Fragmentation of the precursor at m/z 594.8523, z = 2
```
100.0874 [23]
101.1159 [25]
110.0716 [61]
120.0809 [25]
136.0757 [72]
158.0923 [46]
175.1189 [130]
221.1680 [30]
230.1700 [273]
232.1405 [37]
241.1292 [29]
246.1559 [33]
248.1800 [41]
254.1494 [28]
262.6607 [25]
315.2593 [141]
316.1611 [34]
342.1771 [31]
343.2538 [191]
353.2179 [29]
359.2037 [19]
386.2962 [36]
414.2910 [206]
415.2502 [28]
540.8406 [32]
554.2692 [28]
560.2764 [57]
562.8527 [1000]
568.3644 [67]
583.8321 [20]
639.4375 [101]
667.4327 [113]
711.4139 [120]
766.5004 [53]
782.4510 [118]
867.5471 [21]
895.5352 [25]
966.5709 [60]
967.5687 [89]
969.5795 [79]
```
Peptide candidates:
#1 [TMT6plex]-IAPGVVTM[Oxidation]R - 0.99
Modified residues: a TMT 6/10/11-plex tag on the N-terminus and oxidation on M8
Elemental formula: C49[13C]4H94N13[15N]O14S
Cleavages seen: 7 of 8
From protein: Deubiquitinating protein VCPIP1 (Vcpip1, Q8CDG3)
Protein positions: 1083-1091
Observed mass: 1187.690 Da
Residues the ladder does not order: P3-G4
Assignments: 158.09 [y1-NH3] | 175.12 [y1] | 230.17 [whole tag] | 254.15 [int. PGV] | 315.26 [a1] | 343.25 [b1] | 353.22 [int. PGVV] | 359.20 [y3-CH4SO] | 386.30 [a2] | 414.29 [b2] | 562.85 [parent-CH4SO 2+] | 568.36 [b4] | 639.44 [a5] | 667.43 [b5] | 711.41 [y7-CH4SO] | 766.50 [b6] | 782.45 [y8-CH4SO] | 867.55 [b7]

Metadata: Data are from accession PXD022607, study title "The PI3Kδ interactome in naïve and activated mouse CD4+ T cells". Origin (species): Mus musculus. Digestion: trypsin. Instrument: Q Exactive Plus (fragmentation by HCD).